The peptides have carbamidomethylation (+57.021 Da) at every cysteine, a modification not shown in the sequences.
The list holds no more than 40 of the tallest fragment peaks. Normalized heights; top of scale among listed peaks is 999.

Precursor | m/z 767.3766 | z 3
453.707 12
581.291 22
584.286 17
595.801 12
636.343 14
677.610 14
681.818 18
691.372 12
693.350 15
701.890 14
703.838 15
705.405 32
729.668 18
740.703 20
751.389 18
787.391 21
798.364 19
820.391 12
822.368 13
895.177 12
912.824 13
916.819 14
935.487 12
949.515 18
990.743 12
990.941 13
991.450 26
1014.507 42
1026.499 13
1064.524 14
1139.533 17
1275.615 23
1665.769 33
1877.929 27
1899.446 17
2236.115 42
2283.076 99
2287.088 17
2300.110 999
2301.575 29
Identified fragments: 581.291: b11^2+, 705.405: b7, 798.364: y13^2+, 1014.507: b10, 1139.533: y9, 1275.615: b12, 1665.769: b15, 2300.110: parent
Hits:
1) LGNHGLIHGDFNEFNLM[Oxidation]LDK, 90%
Mods: oxidation on M17; Elemental formula: C102H154N28O31S; Calculated monoisotopic mass: 2299.1056 Da; Mass error: +1.1 ppm; Intensity explained: 66%; Bond coverage: 5 of 19; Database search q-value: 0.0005; Taxon: Mus musculus; Observed mass: 2299.108 Da

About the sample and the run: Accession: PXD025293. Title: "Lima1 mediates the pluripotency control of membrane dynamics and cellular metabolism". Source organism: Mus musculus. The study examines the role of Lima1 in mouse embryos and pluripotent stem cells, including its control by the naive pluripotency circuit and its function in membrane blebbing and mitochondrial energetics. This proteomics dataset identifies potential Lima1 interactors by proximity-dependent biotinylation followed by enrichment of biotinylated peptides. Conditions of this sample: treatment: proximity-dependent biotinylation of Lima1 interactors; extract: anti-biotin antibody enrichment of biotinylated peptides. The enzyme used for digestion was trypsin. Spectra were acquired on timsTOF Pro. The peak lists were processed by MaxQuant, which moves fragments of known charge to their 1+ m/z.